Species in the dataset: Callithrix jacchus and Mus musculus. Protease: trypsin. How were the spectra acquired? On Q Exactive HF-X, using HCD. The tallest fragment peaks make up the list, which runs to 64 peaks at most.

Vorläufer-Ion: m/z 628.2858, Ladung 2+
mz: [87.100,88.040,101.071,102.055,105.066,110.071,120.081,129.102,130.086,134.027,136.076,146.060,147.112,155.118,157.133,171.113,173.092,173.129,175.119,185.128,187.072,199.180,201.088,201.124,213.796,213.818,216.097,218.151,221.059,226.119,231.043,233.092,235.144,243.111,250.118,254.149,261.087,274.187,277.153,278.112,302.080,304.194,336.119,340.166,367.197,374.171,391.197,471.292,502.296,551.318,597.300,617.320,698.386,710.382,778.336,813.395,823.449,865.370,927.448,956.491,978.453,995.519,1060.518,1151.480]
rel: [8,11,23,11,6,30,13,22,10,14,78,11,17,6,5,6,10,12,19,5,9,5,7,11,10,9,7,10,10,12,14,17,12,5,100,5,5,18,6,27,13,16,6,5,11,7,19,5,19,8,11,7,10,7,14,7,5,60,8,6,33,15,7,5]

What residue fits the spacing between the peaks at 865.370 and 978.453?
The residue mass of leucine or isoleucine (L/I) is 113.084, which matches the gap of 113.083.

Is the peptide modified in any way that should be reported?
Yes, it is modified: carboxymethylation on C5.

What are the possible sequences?
NYLSC[Carboxymethyl]DVEVR (0.99)

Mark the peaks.
ion	m/z
a(2)	250.118
imm. Y	136.076
y(7)	865.370
y(8)	978.453
b(2)	278.112
b(3)	391.197
y(1)	175.119
y(4)	502.296
y(2)	274.187
y(6)	778.336
internal-LS-CO	173.129
imm. E	102.055
internal-LS	201.124
imm. D	88.040
y(5)	617.320
b(3)-NH3	374.171
internal-YL	277.153
b(2)-NH3	261.087

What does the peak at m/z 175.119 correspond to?
Ion: y(1). m/z: 175.119. Corresponds to the last residue (R), charge 1+.